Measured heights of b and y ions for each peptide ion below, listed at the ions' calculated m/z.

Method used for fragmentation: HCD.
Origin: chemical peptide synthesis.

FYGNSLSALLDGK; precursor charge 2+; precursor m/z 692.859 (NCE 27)
147.113;2 y1
204.134;12 y2
311.139;32 b2
319.161;17 y3
368.160;9 b3
432.245;14 y4
482.203;6 b4
509.282;1 y10^2+
537.793;1 y11^2+
545.329;9 y5
569.235;4 b5
616.366;11 y6
619.325;9 y12^2+
682.320;2 b6
703.398;38 y7
816.483;22 y8
840.389;1 b8
903.515;24 y9
953.473;1 b9
1017.557;14 y10
1066.557;1 b10
1074.579;100 y11
1181.584;2 b11
1237.642;9 y12

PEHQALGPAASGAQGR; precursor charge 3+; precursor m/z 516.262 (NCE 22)
175.119;1 y1
227.103;2 b2
232.140;4 y2
244.632;2 y5^2+
282.132;5 b5^2+
288.148;21 y6^2+
323.667;9 y7^2+
338.674;10 b6^2+
360.199;10 y3
364.162;3 b3
367.185;12 b7^2+
407.712;71 y9^2+
415.711;26 b8^2+
431.236;15 y4
436.223;55 y10^2+
451.230;98 b9^2+
486.749;78 b10^2+
488.258;77 y5
492.220;6 b4
492.765;7 y11^2+
528.283;3 y12^2+
530.265;42 b11^2+
558.775;8 b12^2+
563.257;13 b5
575.290;100 y6
592.313;2 y13^2+
594.294;6 b13^2+
646.327;54 y7
658.323;4 b14^2+
676.341;35 b6
717.364;19 y8
733.363;45 b7
814.417;8 y9
871.438;11 y10
901.453;11 b9
972.490;8 b10

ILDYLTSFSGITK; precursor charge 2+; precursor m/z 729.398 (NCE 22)
147.113;19 y1
227.175;72 b2
248.160;24 y2
342.202;51 b3
418.266;12 y4
477.269;27 y9^2+
505.266;45 b4
618.350;38 b5
652.366;18 y6
719.397;16 b6
739.398;47 y7
840.446;100 y8
953.530;48 y9
1116.594;24 y10
1231.620;58 y11

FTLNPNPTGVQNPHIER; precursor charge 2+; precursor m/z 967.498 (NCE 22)
175.119;11 y1
249.123;6 b2
304.162;10 y2
417.246;6 y3
476.250;38 b4
554.305;3 y4
573.303;5 b5
624.328;9 y11^2+
651.357;34 y5
687.346;26 b6
729.876;100 y13^2+
765.400;14 y6
786.898;36 y14^2+
843.440;15 y15^2+
885.446;5 b8
893.459;15 y7
992.527;5 y8
1041.536;5 b10
1049.549;11 y9
1150.596;5 y10
1247.649;47 y11
1283.638;8 b12
1361.692;9 y12
1458.745;42 y13
1572.788;4 y14

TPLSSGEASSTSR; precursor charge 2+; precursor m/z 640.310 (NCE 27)
175.119;2 y1
199.108;26 b2
262.151;3 y2
312.192;32 b3
363.199;3 y3
399.224;23 b4
441.202;2 y9^2+
450.231;9 y4
484.718;2 y10^2+
486.256;8 b5
537.263;13 y5
541.260;15 y11^2+
543.277;3 b6
589.786;90 y12^2+
608.300;22 y6
672.320;7 b7
737.342;12 y7
743.357;5 b8
794.364;41 y8
830.389;1 b9
881.396;62 y9
968.428;100 y10
1081.512;42 y11
1178.565;2 y12

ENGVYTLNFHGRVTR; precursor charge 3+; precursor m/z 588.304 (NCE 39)
175.119;100 y1
244.093;9 b2
301.114;13 b3
363.212;10 y6^2+
375.235;7 y3
436.746;12 y7^2+
493.768;18 y8^2+
550.310;32 y9^2+
600.833;46 y10^2+
682.365;91 y11^2+
731.899;5 y12^2+
760.410;12 y13^2+

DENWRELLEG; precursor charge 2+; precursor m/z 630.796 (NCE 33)
205.082;34 y2
245.077;49 b2
318.166;18 y3
351.154;2 b5^2+
359.120;15 b3
415.675;23 b6^2+
472.217;15 b7^2+
528.759;4 b8^2+
545.199;2 b4
701.300;13 b5
716.394;19 y6
830.343;49 b6
902.473;17 y7
943.427;100 b7
1016.516;24 y8
1056.511;94 b8
1185.553;1 b9

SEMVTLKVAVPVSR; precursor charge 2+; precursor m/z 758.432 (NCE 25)
175.119;3 y1
217.082;12 b2
348.122;24 b3
447.191;16 b4
458.272;58 y4
535.340;14 y10^2+
548.238;19 b5
557.341;28 y5
584.874;16 y11^2+
628.378;64 y6
650.394;50 y12^2+
661.323;19 b6
727.446;100 y7
789.417;4 b7
855.541;78 y8
888.486;40 b8
959.523;20 b9
968.625;27 y9
1058.591;33 b10
1069.673;44 y10

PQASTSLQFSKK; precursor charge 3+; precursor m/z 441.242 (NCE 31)
147.113;25 y1
226.119;43 b2
255.158;9 y4^2+
275.208;19 y2
297.156;30 b3
319.187;6 y5^2+
362.240;41 y3
375.729;11 y6^2+
384.188;23 b4
419.245;6 y7^2+
469.769;9 y8^2+
485.235;9 b5
509.308;100 y4
513.285;10 y9^2+
548.803;19 y10^2+
572.267;51 b6
588.306;3 b11^2+
612.833;8 y11^2+
637.367;63 y5
685.352;6 b7
750.451;17 y6
813.410;3 b8
837.483;14 y7
938.531;4 y8
1025.563;6 y9

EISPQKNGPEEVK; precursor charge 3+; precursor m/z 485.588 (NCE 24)
147.113;11 y1
243.134;13 b2
246.181;9 y2
301.163;10 y5^2+
329.674;8 y6^2+
399.211;26 b7^2+
450.743;12 y8^2+
514.772;12 y9^2+
555.277;18 b5
563.299;100 y10^2+
601.319;12 y5
606.815;95 y11^2+
658.341;8 y6
772.384;4 y7

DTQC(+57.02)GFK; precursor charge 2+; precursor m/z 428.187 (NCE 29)
147.113;68 y1
217.082;44 b2
294.181;16 y2
320.150;9 y5^2+
351.203;45 y3
511.233;99 y4
639.292;100 y5

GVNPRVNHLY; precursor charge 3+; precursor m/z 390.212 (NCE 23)
136.074;6 imm Y
157.097;12 b2
182.081;6 y1
271.140;1 b3
295.165;5 y2
432.224;1 y3
437.736;1 b8^2+
449.748;22 y7^2+
506.770;100 y8^2+